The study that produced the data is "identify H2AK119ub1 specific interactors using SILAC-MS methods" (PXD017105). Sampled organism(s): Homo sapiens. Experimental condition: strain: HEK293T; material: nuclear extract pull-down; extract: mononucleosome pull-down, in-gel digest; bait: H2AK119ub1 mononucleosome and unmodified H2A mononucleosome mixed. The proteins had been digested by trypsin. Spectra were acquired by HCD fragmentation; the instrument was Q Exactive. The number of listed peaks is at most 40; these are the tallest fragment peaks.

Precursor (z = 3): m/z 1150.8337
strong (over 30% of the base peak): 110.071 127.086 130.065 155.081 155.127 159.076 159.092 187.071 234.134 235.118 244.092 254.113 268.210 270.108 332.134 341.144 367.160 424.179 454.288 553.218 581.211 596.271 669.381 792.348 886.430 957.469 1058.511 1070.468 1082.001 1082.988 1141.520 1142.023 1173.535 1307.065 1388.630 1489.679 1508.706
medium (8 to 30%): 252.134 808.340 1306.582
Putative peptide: DAGPPGDTQPDC[Carbamidomethyl]HAPTASWTSQDTAGC[Carbamidomethyl]SQWLK[Label:13C(6)15N(2)] 90%
Formula: C138[13C]6H212N40[15N]2O53S2
Theoretical neutral mass: 3449.4768 Da
Error: +0.7 ppm
Share of listed intensity explained: 58%
Bond coverage: 13 of 31
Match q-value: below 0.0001
Precursor neutral mass: 3449.479 Da
Residues whose order the peaks leave open: D1-A2, P5-W19, S21-Q22, G26-C27, S28-Q29
Labelled peaks: y7 = 886.430, internal-PPGD = 367.160, internal-GP-CO = 127.086, b4 = 341.144, y10 = 1173.535, y9 = 1058.511, y12 = 1388.630, internal-PDC[Carbamidomethyl]HA = 581.211, immonium W = 159.092, immonium H = 110.071, y3 = 454.288, b3 = 244.092, internal-GP = 155.081, y8 = 957.469, b2 = 187.071, y13 = 1489.679, y1 = 155.127, a2 = 159.076, y2 = 268.210, y5 = 669.381, internal-PGD = 270.108, internal-GPP = 252.134